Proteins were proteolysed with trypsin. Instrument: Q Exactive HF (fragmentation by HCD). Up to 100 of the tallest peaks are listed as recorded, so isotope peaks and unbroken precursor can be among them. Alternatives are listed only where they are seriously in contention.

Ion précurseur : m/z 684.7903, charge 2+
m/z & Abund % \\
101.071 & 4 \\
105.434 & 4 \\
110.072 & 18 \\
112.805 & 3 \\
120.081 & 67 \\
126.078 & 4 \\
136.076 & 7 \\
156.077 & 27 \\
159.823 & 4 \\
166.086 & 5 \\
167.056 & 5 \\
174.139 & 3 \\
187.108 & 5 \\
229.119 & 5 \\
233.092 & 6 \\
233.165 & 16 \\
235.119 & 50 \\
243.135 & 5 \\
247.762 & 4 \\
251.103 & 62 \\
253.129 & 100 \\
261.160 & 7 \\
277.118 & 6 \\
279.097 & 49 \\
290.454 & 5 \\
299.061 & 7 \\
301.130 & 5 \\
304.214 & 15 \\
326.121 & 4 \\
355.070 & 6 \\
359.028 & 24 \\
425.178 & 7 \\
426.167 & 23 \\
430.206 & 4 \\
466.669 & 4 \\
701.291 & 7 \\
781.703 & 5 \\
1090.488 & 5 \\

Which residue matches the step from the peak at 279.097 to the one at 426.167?
The gap is 147.070, which matches phenylalanine (F), residue mass 147.068.

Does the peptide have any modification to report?
No.

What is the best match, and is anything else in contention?
DYFLEFEGDPH (99%)

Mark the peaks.
| m/z | ion |
|---|---|
| 110.072 | immonium H |
| 120.081 | immonium F |
| 136.076 | immonium Y |
| 156.077 | y1 |
| 233.165 | internal-FL-CO |
| 235.119 | y2-H2O |
| 243.135 | internal-LE |
| 251.103 | a2 |
| 253.129 | y2 |
| 261.160 | internal-FL |
| 277.118 | internal-EF |
| 279.097 | b2 |
| 425.178 | y4 |
| 426.167 | b3 |
| 701.291 | y6 |
| 1090.488 | y9 |

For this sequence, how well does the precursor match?
The mass error is -0.7 ppm, as the calculated m/z is 684.7908.

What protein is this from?
Guanine nucleotide-binding protein subunit alpha-13 (GNA13, Q14344), residues 307 to 317.

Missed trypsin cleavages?
None were missed.

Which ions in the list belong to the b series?
b2 and b3.